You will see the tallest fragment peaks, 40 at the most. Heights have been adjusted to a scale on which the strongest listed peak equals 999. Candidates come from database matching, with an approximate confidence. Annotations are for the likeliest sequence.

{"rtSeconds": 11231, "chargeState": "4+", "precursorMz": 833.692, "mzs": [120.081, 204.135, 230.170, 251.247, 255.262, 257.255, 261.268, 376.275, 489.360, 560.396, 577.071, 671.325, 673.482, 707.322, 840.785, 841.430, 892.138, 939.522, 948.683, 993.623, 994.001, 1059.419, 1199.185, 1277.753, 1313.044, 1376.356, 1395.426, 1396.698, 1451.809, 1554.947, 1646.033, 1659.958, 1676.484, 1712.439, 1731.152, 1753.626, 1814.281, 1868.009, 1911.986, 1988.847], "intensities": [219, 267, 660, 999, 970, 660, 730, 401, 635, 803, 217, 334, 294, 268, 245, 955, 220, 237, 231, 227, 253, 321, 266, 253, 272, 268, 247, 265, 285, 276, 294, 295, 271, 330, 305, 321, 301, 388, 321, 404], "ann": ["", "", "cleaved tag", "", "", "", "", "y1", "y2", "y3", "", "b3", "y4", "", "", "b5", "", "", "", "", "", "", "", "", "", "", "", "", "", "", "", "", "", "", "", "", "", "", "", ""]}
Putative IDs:
* [TMT6plex]-YYDLGLPYRDQTDDQVTIDSALAIK[TMT6plex], probability 90%
Mods: a TMT 6/10/11-plex tag on the N-terminus and a TMT 6/10/11-plex tag on K25; Chemical formula: C144[13C]8H237N33[15N]2O48; Share of listed intensity explained: 26%; Backbone bonds with an ion: 6 of 24; Order not fixed by the main ion series: Y1-D3, L4-G5, L6-A21

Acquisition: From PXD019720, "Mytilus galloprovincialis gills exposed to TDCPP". The biological source of the sample is Mytilus galloprovincialis. Conditions of this sample: run type: fraction series; material: gills; mixed conditions: control, solvent control (acetone) and TDCPP 10 µg/L at 7 and 28 days; extract: high pH reversed-phase peptide fraction; fraction: fraction 6. Digestion: trypsin. Run on LTQ Orbitrap Elite.